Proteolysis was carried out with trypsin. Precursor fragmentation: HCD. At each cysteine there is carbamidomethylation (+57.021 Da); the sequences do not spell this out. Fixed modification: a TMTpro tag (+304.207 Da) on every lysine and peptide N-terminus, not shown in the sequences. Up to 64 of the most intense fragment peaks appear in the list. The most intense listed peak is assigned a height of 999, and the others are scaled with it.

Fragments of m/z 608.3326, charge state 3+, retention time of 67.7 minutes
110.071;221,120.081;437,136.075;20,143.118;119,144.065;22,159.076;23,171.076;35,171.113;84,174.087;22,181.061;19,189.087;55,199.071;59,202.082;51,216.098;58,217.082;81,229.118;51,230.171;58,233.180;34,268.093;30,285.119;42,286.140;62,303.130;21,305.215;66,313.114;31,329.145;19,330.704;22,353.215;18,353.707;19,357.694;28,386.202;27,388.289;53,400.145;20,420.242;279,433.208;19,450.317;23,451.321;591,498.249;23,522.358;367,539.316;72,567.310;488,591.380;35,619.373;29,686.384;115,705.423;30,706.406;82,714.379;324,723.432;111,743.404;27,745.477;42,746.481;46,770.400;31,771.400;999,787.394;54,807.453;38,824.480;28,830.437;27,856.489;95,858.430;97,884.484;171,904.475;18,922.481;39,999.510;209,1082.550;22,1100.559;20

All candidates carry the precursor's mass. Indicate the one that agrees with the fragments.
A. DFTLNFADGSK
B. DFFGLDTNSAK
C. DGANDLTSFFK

B
b and y ions with a match: 3 for A, 11 for B and 2 for C.

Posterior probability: 99%
Ion assignments:
ion	m/z
y1	451.321
y2	522.358
y4	723.432
y5	824.480
b1	420.242
b2	567.310
b3	714.379
b4	771.400
b5	884.484
b6	999.510
b7	1100.559
y3-18	591.380
y4-18	705.423
y4-17	706.406
y4-18^2	353.215
y4-17^2	353.707
y5-17	807.453
y6-17	922.481
b7-18	1082.550
a2	539.316
a3	686.384
a4	743.404
a5	856.489
internal-GL-28	143.118
internal-SA	159.076
internal-GL	171.113
internal-NS-28	174.087
internal-DT-28	189.087
internal-DT-18	199.071
internal-NS	202.082
internal-TN	216.098
internal-DT	217.082
internal-LD	229.118
internal-TNS-18	285.119
internal-GLD	286.140
internal-TNS	303.130
internal-FGLD	433.208
immonium F	120.081
tag ion	305.215